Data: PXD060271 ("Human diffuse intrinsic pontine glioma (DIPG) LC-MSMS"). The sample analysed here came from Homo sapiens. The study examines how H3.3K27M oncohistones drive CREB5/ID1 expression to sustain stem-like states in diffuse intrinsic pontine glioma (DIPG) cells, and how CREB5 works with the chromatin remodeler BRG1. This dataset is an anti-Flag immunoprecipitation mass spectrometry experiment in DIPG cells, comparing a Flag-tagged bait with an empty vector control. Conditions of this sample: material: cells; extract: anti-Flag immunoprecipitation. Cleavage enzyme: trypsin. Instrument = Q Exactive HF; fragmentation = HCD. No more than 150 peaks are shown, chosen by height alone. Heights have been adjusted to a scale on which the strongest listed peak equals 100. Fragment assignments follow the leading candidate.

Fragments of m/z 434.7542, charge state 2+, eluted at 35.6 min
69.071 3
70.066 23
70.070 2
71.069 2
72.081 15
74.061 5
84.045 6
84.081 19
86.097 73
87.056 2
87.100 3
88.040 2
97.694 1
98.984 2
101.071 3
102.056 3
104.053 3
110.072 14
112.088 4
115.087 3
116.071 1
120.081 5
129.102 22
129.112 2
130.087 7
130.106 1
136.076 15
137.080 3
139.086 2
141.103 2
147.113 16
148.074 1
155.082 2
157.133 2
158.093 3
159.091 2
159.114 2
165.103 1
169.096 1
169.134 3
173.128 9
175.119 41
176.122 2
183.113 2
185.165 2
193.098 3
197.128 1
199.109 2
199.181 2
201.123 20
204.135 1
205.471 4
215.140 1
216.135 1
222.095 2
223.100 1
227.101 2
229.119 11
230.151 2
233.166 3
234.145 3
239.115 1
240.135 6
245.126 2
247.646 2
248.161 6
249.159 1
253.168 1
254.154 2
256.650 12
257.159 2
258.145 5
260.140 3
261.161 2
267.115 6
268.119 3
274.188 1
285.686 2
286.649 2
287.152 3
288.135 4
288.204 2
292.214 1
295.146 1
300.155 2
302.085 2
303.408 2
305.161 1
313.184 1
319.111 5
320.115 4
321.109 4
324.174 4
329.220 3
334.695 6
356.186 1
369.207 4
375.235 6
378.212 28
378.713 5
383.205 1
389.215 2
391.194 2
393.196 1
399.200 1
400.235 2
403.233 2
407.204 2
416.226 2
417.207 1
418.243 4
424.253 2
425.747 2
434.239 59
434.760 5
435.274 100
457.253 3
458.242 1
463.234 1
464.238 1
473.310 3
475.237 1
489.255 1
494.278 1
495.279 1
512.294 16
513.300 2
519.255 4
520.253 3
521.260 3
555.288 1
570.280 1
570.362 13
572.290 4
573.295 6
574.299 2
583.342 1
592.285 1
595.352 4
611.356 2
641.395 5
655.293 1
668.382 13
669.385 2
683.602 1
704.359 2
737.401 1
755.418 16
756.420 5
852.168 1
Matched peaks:
- 175.119: y(1)
- 274.188: y(2)
- 375.235: y(3)
- 512.294: y(4)
- 256.650: y(4)^2
- 668.382: y(6)
- 334.695: y(6)^2
- 755.418: y(7)
- 378.212: y(7)^2
- 201.123: b(2)
- 258.145: b(3)
- 158.093: y(1)-NH3
- 257.159: y(2)-NH3
- 247.646: y(4)-H2O^2
- 737.401: y(7)-H2O
- 369.207: y(7)-H2O^2
- 183.113: b(2)-H2O
- 240.135: b(3)-H2O
- 173.128: a(2)
- 230.151: a(3)
- 425.747: parent-H2O^2
- 239.115: internal HT
- 72.081: Imm-V
- 74.061: Imm-T
- 86.097: Imm-L/I
- 110.072: Imm-H
- 112.088: Imm-R-NH3
- 129.112: Imm-R
- 87.100: Imm-L/I+i
- 176.122: y(1)+i
- 378.713: y(7)^2+i
- 513.300: y(4)+i
- 669.385: y(6)+i
- 756.420: y(7)+i
Possible peptides:
1) ISGVHTVR | 98%
Molecular formula: C37H65N13O11
Calculated mass: 867.4926 Da
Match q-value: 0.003
Specificity: one end was not made by the enzyme
Residues the ladder does not order: none